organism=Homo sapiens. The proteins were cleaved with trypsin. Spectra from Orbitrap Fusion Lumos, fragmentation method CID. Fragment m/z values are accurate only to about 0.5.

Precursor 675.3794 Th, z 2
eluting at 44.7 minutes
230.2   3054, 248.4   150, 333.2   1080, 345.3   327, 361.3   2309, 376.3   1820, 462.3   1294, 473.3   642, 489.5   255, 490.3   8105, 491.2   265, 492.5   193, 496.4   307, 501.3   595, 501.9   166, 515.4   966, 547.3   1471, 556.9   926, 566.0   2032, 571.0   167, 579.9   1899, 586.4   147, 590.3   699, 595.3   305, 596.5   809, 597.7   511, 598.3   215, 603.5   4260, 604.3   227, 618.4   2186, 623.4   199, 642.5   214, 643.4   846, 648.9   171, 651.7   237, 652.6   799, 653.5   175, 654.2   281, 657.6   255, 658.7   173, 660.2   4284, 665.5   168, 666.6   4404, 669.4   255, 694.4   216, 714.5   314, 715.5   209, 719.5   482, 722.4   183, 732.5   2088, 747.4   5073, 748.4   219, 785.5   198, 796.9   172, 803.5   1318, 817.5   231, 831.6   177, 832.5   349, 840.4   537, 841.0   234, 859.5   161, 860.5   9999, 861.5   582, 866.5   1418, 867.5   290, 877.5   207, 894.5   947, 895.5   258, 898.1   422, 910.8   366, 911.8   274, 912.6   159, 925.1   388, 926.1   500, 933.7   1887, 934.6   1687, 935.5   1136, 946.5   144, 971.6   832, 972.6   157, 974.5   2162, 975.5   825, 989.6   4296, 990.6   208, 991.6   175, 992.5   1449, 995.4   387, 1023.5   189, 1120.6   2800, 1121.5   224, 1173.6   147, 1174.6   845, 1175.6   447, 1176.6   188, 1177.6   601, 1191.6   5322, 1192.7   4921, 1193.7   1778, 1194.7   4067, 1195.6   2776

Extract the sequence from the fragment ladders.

With m/z 675.3794 and charge 2+, the precursor has a neutral mass of 1348.744 Da.

y ladder, read from the C-terminal end, beginning with water plus a proton (19.018):
y1 376.3: +357.3 = K(+229.16)
y3 603.5: +227.2 = a mass that would fit A + R, or L/I + N, or Q + V
y4 732.5: +129.0 = E
y5 803.5: +71.0 = A
y6 860.5: +57.0 = G
y7 989.6: +129.1 = E
From the final y ion to the full peptide (MH+): 360.2 = M with the terminal +229.16

The b ions, taken from the N-terminus, build up from a proton (1.007):
b1 361.3: +360.3 = M with the terminal +229.16
b? 547.3: +186.0 = a mass that would fit W, or A + D, or E + G, or S + V
b? 618.4: +71.1 = A
b? 747.4: +129.0 = E
b? 974.5: +227.1 = a mass that would fit A + R, or L/I + N, or Q + V
Last b -> MH+ - H2O (whole peptide): 357.2 = K(+229.16)

Reading, N- to C-terminus: (+229.16)-MEGAE<227.1>K(+229.16) (unresolved stretches are given as masses).

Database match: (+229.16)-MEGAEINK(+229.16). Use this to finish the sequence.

IN accounts for the 227.1 gap (calc. 227.127).
Total: 1348.743 Da calculated, 1348.744 Da from the precursor.

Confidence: almost certain
What each peak is: 333.2 a1 | 361.3 b1 | 376.3 y1 | 462.3 a2 | 473.3 y2-NH3 | 490.3 y2 or b2 | 547.3 b3 | 590.3 a4 | 603.5 y3 | 604.3 y3 13C | 618.4 b4 | 666.6 prec-H2O^2 | 714.5 y4-H2O | 719.5 a5 | 732.5 y4 | 747.4 b5 | 748.4 b5 13C | 803.5 y5 | 832.5 a6 | 860.5 y6 | 861.5 y6 13C | 971.6 y7-H2O | 974.5 b7 | 975.5 b7 13C | 989.6 y7 | 990.6 y7 13C